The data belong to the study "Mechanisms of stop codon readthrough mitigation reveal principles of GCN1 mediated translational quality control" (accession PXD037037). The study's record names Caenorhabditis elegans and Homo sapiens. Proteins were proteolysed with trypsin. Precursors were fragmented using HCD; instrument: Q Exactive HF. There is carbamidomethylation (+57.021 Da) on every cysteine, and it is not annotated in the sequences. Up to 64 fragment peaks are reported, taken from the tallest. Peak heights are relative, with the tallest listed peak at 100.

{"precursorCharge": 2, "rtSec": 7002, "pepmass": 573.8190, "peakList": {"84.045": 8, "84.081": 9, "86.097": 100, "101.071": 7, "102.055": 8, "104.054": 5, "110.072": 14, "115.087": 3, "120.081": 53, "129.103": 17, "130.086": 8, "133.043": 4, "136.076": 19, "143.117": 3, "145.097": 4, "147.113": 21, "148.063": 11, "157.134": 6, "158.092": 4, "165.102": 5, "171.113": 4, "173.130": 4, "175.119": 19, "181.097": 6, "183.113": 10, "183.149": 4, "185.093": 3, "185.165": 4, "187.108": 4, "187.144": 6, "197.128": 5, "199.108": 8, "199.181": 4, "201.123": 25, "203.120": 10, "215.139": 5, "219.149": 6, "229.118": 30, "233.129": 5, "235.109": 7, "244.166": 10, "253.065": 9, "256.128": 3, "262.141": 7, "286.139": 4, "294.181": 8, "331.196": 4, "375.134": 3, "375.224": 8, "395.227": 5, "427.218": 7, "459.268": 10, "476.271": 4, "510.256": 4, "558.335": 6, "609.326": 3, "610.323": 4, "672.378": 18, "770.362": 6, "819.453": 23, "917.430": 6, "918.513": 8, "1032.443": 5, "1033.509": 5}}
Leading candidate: LDVFNVNVAR (0.99)
Modifications: none
Molecular formula: C51H83N15O15
Calculated mass: 1145.6193 Da
Precursor error: +3.6 ppm
Cleavages seen: 6 of 9
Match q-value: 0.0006
Protein: Vacuolar protein sorting-associated protein 13 (vps-13a, Q94010)
Location: 395-404
Organism: Caenorhabditis elegans
Annotated peaks:
Imm-L/I	86.097
Imm-F	120.081
internal VA-CO	143.117
y1-NH3+	158.092
internal VA	171.113
y1+	175.119
a2+	201.123
b2+	229.118
y4+	459.268
y5+	558.335
y6+	672.378
y7+	819.453
y8+	918.513